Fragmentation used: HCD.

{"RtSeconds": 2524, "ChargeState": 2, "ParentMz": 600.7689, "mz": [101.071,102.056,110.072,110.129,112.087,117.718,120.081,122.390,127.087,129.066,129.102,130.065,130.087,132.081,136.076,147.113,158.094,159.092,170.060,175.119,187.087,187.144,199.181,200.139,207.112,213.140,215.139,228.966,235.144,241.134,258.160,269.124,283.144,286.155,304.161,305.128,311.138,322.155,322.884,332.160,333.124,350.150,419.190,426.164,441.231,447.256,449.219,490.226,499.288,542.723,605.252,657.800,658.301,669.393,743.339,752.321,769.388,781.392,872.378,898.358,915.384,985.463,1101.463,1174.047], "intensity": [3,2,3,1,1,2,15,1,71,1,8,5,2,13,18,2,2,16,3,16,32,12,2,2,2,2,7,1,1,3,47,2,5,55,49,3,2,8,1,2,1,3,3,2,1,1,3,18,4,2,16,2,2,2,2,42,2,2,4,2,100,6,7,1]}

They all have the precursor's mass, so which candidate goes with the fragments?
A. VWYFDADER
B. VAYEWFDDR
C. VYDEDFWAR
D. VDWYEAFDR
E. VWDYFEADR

Selected: A, VWYFDADER.

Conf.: confident, 99%
Assignments: y1 175.119, y2 304.161, y3 419.190, y4 490.226, y5 605.252, y6 752.321, y7 915.384, y8 1101.463, b2 286.155, b3 449.219, y1-NH3 158.094, y7-NH3 898.358, y8-NH3 2+ 542.723, a2 258.160, YF-CO internal 283.144, YF internal 311.138, WY-CO internal 322.155, WY internal 350.150, YFD internal 426.164, immonium E 102.056, immonium R-NH3 112.087, immonium F 120.081, immonium Y 136.076, immonium W 159.092